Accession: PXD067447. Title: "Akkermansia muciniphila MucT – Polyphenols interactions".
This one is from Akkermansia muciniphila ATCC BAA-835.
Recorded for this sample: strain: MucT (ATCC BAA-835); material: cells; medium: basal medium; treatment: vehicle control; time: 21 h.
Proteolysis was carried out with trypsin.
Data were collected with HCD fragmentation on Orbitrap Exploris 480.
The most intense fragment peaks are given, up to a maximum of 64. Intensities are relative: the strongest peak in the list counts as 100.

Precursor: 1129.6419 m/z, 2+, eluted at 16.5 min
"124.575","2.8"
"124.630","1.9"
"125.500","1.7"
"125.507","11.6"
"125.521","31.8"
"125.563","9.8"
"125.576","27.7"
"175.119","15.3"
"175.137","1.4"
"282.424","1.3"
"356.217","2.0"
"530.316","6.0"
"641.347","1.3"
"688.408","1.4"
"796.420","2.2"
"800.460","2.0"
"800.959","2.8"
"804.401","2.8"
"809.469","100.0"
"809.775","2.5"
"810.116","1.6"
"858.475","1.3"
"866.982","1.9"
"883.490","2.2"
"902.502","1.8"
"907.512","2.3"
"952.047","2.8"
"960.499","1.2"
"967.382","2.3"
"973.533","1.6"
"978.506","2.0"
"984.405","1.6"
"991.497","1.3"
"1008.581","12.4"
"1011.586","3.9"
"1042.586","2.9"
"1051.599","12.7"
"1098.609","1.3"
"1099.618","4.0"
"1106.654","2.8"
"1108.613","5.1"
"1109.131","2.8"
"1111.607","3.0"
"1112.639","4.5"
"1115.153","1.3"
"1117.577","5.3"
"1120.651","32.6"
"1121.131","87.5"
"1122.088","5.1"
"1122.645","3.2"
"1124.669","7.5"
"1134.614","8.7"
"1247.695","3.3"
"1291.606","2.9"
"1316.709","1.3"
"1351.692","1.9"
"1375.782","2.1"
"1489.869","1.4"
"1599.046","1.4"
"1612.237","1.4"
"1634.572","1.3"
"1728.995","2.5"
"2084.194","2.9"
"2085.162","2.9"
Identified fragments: y1+ = 175.119, b3+ = 356.217, y5+ = 530.316, b6+ = 641.347, y12++ = 688.408, y7+ = 796.420, b14++ = 800.460, y14-NH3++ = 800.959, y14++ = 809.469, y15-NH3++ = 858.475, y15++ = 866.982, b8+ = 883.490, y16++ = 902.502, y17++ = 952.047, y18++ = 1008.581, b9+ = 1011.586, b19++ = 1042.586, b10-H2O+ = 1106.654, y10-NH3+ = 1117.577, p-H2O++ = 1120.651, p-NH3++ = 1121.131, b10+ = 1124.669, y10+ = 1134.614, y11+ = 1247.695, y12+ = 1375.782
Potential peptides:
1) LEIVADKNKIPLQHEAAGRR (0.99)
Modifications: none; Cleavages seen: 12 of 19; Source protein: Peptidase M42 family protein (Amuc_0537, B2UP05); Position in protein: 277-296; Species: Akkermansia muciniphila; Residues the ladder does not order: L1-E2, K7-N8, P11-Q13, A16-R19